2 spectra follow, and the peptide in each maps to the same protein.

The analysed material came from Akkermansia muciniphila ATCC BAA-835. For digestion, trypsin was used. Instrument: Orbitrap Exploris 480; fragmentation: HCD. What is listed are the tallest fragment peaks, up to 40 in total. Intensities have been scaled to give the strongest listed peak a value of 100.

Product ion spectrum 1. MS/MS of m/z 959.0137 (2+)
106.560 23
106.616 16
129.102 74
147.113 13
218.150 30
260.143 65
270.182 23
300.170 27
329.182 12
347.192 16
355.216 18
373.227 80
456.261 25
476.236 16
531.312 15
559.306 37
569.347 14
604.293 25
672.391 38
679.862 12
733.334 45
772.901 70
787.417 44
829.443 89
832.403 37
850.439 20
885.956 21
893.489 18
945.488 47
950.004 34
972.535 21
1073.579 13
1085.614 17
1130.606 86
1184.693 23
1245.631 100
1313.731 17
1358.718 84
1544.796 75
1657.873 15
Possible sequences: {"MKIWLDGKLVEQEEAK": "99%"}
Identified fragments: y1-H2O at 129.10 | y1 at 147.11 | y2 at 218.15 | b2 at 260.14 | internal IW at 300.17 | y3-H2O at 329.18 | y3 at 347.19 | b3-H2O at 355.22 | b3 at 373.23 | y4 at 476.24 | a4 at 531.31 | b4 at 559.31 | y5 at 604.29 | b5 at 672.39 | y12²⁺ at 679.86 | y6 at 733.33 | y13²⁺ at 772.90 | b6 at 787.42 | y14²⁺ at 829.44 | y7 at 832.40 | b14²⁺ at 850.44 | b15²⁺ at 885.96 | y15²⁺ at 893.49 | y8 at 945.49 | p-H2O²⁺ at 950.00 | b8 at 972.54 | y9 at 1073.58 | b9 at 1085.61 | y10 at 1130.61 | b10 at 1184.69 | y11 at 1245.63 | b11 at 1313.73 | y12 at 1358.72 | y13 at 1544.80 | y14 at 1657.87

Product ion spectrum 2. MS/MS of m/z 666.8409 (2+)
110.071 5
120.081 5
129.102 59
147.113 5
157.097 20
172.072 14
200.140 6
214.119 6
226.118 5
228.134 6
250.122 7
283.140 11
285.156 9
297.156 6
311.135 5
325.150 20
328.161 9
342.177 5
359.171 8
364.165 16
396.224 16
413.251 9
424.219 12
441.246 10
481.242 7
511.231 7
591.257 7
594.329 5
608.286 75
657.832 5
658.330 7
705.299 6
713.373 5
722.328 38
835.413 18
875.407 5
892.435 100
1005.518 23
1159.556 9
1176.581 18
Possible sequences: {"GVGNLGLNPFNCK": "99%"}
Identified fragments: F immonium at 120.08 | a2 at 129.10 | y1 at 147.11 | b2 at 157.10 | internal GN at 172.07 | internal NL-CO at 200.14 | b3 at 214.12 | internal NL at 228.13 | y2 at 250.12 | internal GNL at 285.16 | b4-NH3 at 311.14 | b4 at 328.16 | internal GNLG at 342.18 | internal NPF at 359.17 | y3 at 364.17 | a5 at 413.25 | b5-NH3 at 424.22 | b5 at 441.25 | b6-NH3 at 481.24 | y4 at 511.23 | y5-NH3 at 591.26 | b7-NH3 at 594.33 | y5 at 608.29 | p-H2O²⁺ at 657.83 | p-NH3²⁺ at 658.33 | y6-NH3 at 705.30 | y6 at 722.33 | y7 at 835.41 | y8-NH3 at 875.41 | y8 at 892.44 | y9 at 1005.52 | y11-NH3 at 1159.56 | y11 at 1176.58

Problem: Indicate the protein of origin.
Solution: Branched-chain-amino-acid aminotransferase (ilvE, B2UQ25).

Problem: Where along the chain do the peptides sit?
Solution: MKIWLDGKLVEQEEAK (1-16), GVGNLGLNPFNCK (94-106).

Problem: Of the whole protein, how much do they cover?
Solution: Out of 288 residues, 29; that is 10%.